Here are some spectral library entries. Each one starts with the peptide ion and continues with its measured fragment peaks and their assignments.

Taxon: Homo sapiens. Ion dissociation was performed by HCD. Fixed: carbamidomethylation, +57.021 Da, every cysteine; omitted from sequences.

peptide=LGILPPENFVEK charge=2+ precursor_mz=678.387
> 110.072 1.2
> 120.082 5.0 <immonium F>
> 129.103 3.0 <y1-H2O>
> 130.087 2.1 <y1-NH3>
> 143.119 1.0 <a2>
> 147.114 3.3 <y1>
> 171.114 3.8 <b2>
> 183.150 2.9 <LP-CO internal>
> 186.126 4.3
> 187.145 2.0
> 197.130 1.0
> 199.182 2.5 <IL-CO internal>
> 211.146 2.0 <LP internal>
> 214.121 1.9
> 227.177 2.5 <IL internal>
> 239.177 9.6
> 256.203 2.4 <a3>
> 276.158 1.8 <y2>
> 284.010 2.7
> 284.199 44.7 <b3>
> 310.214 2.2
> 341.149 1.7 <PEN internal>
> 352.262 1.8
> 369.289 7.7 <a4>
> 381.253 1.8 <GILP internal>
> 397.283 2.8 <b4>
> 410.126 1.0
> 431.723 2.8 <y7^2+>
> 438.200 2.2 <PPEN internal>
> 480.249 37.8 <y8^2+>
> 482.316 1.5
> 520.280 3.4
> 557.276 2.0
> 585.271 4.4 <PPENF internal>
> 587.284 1.8 <PENFV internal>
> 636.341 2.7 <y5>
> 656.341 2.1
> 684.341 6.3 <PPENFV internal>
> 702.345 1.1
> 765.385 2.0 <y6>
> 781.441 4.2
> 811.410 1.1
> 813.382 7.0
> 831.392 5.0
> 862.438 19.2 <y7>
> 880.501 3.9
> 941.479 4.5 <y8-H2O>
> 959.490 100.0 <y8>
> 1027.571 2.3
> 1072.577 6.8 <y9>
> 1143.563 2.7
ID confidence: secure

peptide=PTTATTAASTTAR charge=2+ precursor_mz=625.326
> 171.114 35.6 <a2>
> 173.093 3.5 <TA internal>
> 175.120 6.4 <y1>
> 181.098 19.1 <b2-H2O>
> 185.093 9.0
> 199.109 40.8 <b2>
> 238.120 6.3
> 256.004 11.0
> 256.130 11.4 <TTA-H2O internal>
> 264.135 3.7
> 270.020 3.7
> 274.015 9.9
> 274.142 2.8 <TTA internal>
> 282.146 45.8 <b3-H2O>
> 284.010 63.5
> 297.031 7.7
> 300.157 18.4 <b3>
> 315.041 16.7
> 327.169 9.3
> 339.169 2.7
> 343.200 3.4 <a4>
> 353.184 20.4 <b4-H2O>
> 357.179 3.1
> 371.195 18.7 <b4>
> 394.941 3.7
> 436.223 7.7
> 448.254 7.9 <y4>
> 453.978 9.1
> 454.231 14.6 <b5-H2O>
> 455.973 6.1
> 465.966 8.0
> 471.989 21.2
> 472.243 7.3 <b5>
> 479.972 15.4
> 483.990 7.3
> 496.996 18.7
> 497.982 7.7
> 507.972 37.6
> 509.994 3.0
> 517.270 26.0 <y5-H2O>
> 520.999 2.9
> 521.985 3.0
> 535.287 22.1 <y5>
> 539.008 8.7
> 555.283 6.1 <b6-H2O>
> 558.791 7.2
> 594.313 3.6
> 606.324 50.8 <y6>
> 607.318 33.3
> 616.319 18.0 <prec-H2O^2+>
> 677.361 63.4 <y7>
> 760.401 3.0 <y8-H2O>
> 778.408 81.6 <y8>
> 861.452 3.2 <y9-H2O>
> 879.457 98.9 <y9>
> 932.488 6.2 <y10-H2O>
> 950.495 66.4 <y10>
> 1007.515 3.0
> 1033.532 12.2 <y11-H2O>
> 1051.543 100.0 <y11>
> 1134.599 6.0
> 1152.589 35.3 <y12>
> 1162.569 7.6
> 1163.556 3.0
ID confidence: secure

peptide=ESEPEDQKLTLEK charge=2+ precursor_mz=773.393
> 114.105 4.8
> 117.021 4.7
> 124.301 4.2
> 126.057 4.5
> 129.105 46.7 <y1-H2O>
> 130.052 10.2
> 130.089 30.2 <y1-NH3>
> 133.655 4.9
> 139.336 4.6
> 147.115 49.2 <y1>
> 149.656 5.8
> 166.228 6.0
> 171.079 6.8
> 171.152 18.2
> 175.122 7.1
> 181.063 16.3
> 189.090 14.5 <a2>
> 199.074 49.1 <b2-H2O>
> 199.111 13.5 <EP-CO internal>
> 199.148 6.7
> 212.303 5.7
> 217.086 28.7 <b2>
> 227.106 40.9 <EP internal>
> 240.138 9.2
> 258.149 17.4 <y2-H2O>
> 276.159 13.7 <y2>
> 282.112 10.5
> 310.109 10.4
> 328.119 28.8 <b3-H2O>
> 342.134 41.0 <PED internal>
> 389.245 17.8 <y3>
> 470.196 11.9 <PEDQ internal>
> 485.938 8.6
> 490.294 36.0 <y4>
> 571.322 9.5
> 598.290 14.7 <PEDQK internal>
> 600.837 51.1 <y10^2+>
> 603.378 16.0 <y5>
> 605.499 8.0
> 631.489 10.2
> 656.355 10.5 <y11-H2O^2+>
> 686.357 41.0
> 711.383 11.9
> 731.481 14.8 <y6>
> 764.380 11.7
> 764.892 10.9
> 813.419 10.9
> 859.545 24.4 <y7>
> 884.497 58.8
> 974.570 29.9 <y8>
> 1054.556 14.1
> 1104.611 11.9
> 1200.664 100.0 <y10>
> 1202.685 11.1
> 1329.693 12.0
ID confidence: secure

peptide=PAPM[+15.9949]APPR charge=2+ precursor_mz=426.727
> 129.103 1.6
> 141.103 20.4 <a2>
> 147.114 1.1
> 153.104 2.1
> 169.098 13.9 <b2>
> 175.120 2.3 <y1>
> 181.098 2.5
> 203.130 1.2
> 210.082 1.2
> 211.096 1.5
> 232.063 1.1
> 245.097 9.2 <PM[+15.9949] internal>
> 252.136 1.2
> 266.039 2.1
> 272.174 1.1 <y2>
> 284.051 1.1
> 310.682 31.0 <y6-CH4SO^2+>
> 311.948 1.5
> 316.137 3.1 <APM[+15.9949] internal>
> 342.681 100.0 <y6^2+>
> 346.198 1.3 <y7-CH4SO^2+>
> 354.895 1.8
> 369.228 11.1 <y3>
> 378.156 5.0
> 378.201 5.4 <y7^2+>
> 387.955 1.5
> 413.195 1.2
> 440.266 24.9 <y4>
> 523.301 6.7 <y5-CH4SO>
> 587.301 12.9 <y5>
> 620.358 22.9 <y6-CH4SO>
> 684.355 24.2 <y6>
> 691.391 2.4 <y7-CH4SO>
> 755.384 2.6
> 782.831 1.4
ID confidence: secure

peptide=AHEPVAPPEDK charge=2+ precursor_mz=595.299
> 110.072 5.0 <immonium H>
> 129.103 1.5 <y1-H2O>
> 130.087 1.2 <y1-NH3>
> 147.114 2.4 <y1>
> 166.062 3.8
> 181.109 9.1 <a2>
> 192.077 11.3
> 209.104 89.4 <b2>
> 249.099 1.1 <HE-H2O internal>
> 262.141 9.2 <y2>
> 267.110 6.3 <HE internal>
> 284.012 2.0
> 295.104 1.4
> 308.972 13.1
> 320.137 9.0 <b3-H2O>
> 324.158 1.4 <PPE internal>
> 338.147 100.0 <b3>
> 351.685 1.1 <b7^2+>
> 355.072 4.3
> 356.071 1.4
> 357.069 2.3
> 435.202 1.1 <b4>
> 439.181 7.9 <PPED internal>
> 457.193 1.7
> 457.983 1.2
> 479.983 1.1
> 488.239 4.6 <y4>
> 534.270 4.4 <b5>
> 559.781 5.8 <y10^2+>
> 567.280 5.0 <y5-H2O>
> 577.783 6.5
> 585.290 57.7 <y5>
> 605.308 11.3 <b6>
> 656.325 14.0 <y6>
> 702.359 1.5 <b7>
> 706.340 2.0
> 755.395 1.9 <y7>
> 852.449 99.9 <y8>
> 963.482 11.0 <y9-H2O>
> 981.492 35.9 <y9>
> 983.507 1.5
ID confidence: secure

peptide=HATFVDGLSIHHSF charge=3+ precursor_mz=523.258
> 110.071 100.0 <immonium H>
> 120.081 59.3 <immonium F>
> 129.102 13.8
> 130.086 10.1
> 136.076 80.8
> 143.118 37.0
> 146.060 10.2
> 147.113 14.6
> 156.077 14.3
> 166.086 39.8 <y1>
> 169.097 10.3
> 169.133 29.3
> 171.113 12.0
> 173.128 57.4
> 175.118 21.4
> 181.108 10.1 <a2>
> 197.128 15.2
> 200.139 12.3
> 201.122 21.9
> 209.104 45.8 <b2>
> 233.092 16.1
> 235.143 29.4
> 237.123 10.3
> 250.118 73.1
> 256.165 25.7
> 270.144 13.0
> 275.124 25.1
> 284.160 10.7
> 310.150 15.6 <b3>
> 316.151 11.5
> 338.184 20.5 <SIH internal>
> 364.180 15.0 <y6^2+>
> 372.167 12.9 <y3-H2O>
> 390.177 34.2 <y3>
> 392.239 43.2
> 431.255 11.7
> 432.257 15.6
> 439.208 18.1 <b4-H2O>
> 457.217 45.6 <b4>
> 462.276 27.0
> 475.240 18.3 <SIHH internal>
> 509.225 11.0 <y4-H2O>
> 517.309 12.9
> 527.235 22.9 <y4>
> 556.283 19.2 <b5>
> 559.344 11.7
> 572.348 10.9
> 587.352 35.5
> 597.851 18.4
> 616.376 11.6
> 639.311 13.1
> 646.376 43.8
> 660.391 11.4
> 686.417 11.5
> 709.337 10.0 <y6-H2O>
> 710.332 14.2 <b7-H2O>
> 727.349 31.7 <y6>
> 728.338 49.4 <b7>
> 761.438 59.7
> 783.469 51.0
> 786.485 46.2
> 844.486 20.7
> 923.537 39.3
> 1012.478 14.3 <y9>
ID confidence: secure